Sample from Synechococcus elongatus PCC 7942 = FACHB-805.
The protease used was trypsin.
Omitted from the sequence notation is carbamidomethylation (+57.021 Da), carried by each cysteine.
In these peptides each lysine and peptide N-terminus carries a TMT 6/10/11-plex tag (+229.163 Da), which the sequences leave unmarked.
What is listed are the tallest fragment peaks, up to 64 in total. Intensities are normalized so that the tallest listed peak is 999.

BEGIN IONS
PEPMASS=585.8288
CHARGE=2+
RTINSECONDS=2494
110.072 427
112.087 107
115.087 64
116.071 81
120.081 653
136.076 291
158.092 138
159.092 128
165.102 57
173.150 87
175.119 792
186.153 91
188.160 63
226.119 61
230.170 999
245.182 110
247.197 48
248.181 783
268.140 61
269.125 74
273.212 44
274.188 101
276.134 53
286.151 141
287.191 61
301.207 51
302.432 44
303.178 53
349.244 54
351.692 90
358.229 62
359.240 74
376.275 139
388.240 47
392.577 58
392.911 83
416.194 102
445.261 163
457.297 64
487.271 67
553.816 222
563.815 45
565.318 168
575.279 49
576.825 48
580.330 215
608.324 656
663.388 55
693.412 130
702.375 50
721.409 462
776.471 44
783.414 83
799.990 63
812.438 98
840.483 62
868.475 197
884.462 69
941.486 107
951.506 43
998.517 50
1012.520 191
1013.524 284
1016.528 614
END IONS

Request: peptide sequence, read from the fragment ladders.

The 2+ precursor at m/z 585.8288 corresponds to a neutral mass of 1169.643 Da.

y series, reading in from the C-terminus, initial value water plus a proton (19.018):
y1 175.119: +156.101 = R
y2 303.178: +128.059 = Q
y(n) 783.414: +480.236 = residues not identified by this step
y(n) 884.462: +101.048 = T
Spacing between the final y ion and MH+: 286.19 = G with the terminal +229.16

b-ion ladder, read starting at the N-terminus, from a single proton (1.007):
b1 287.191: +286.184 = G with the terminal +229.16
b2 388.240: +101.049 = T
b3 445.261: +57.021 = G
b4 608.324: +163.063 = Y
b5 721.409: +113.085 = L/I
b6 868.475: +147.066 = F
Beyond the last b ion, up to the whole peptide (MH+, less water): 284.16 = a gap that may be Q + R (this step gives no order)

GTGYLFQR matches; calculated mass 1169.640 Da. The mass differences alone cannot distinguish L from I.

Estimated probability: 0.99
Annotated peaks:
mz,ion
175.12,y1
303.18,y2
783.41,y6
884.46,y7
287.19,b1
388.24,b2
445.26,b3
608.32,b4
721.41,b5
868.48,b6
158.09,y1-NH3
286.15,y2-NH3
580.33,a4
693.41,a5
840.48,a6
576.83,p-H2O++
112.09,imm R-NH3
120.08,imm F
136.08,imm Y
230.17,whole tag
Another precursor seems to contribute: ATYHYILASEK (3+, m/z 585.34): y1 376.28, b3 565.32, y4 663.39, b4 702.38, y5 776.47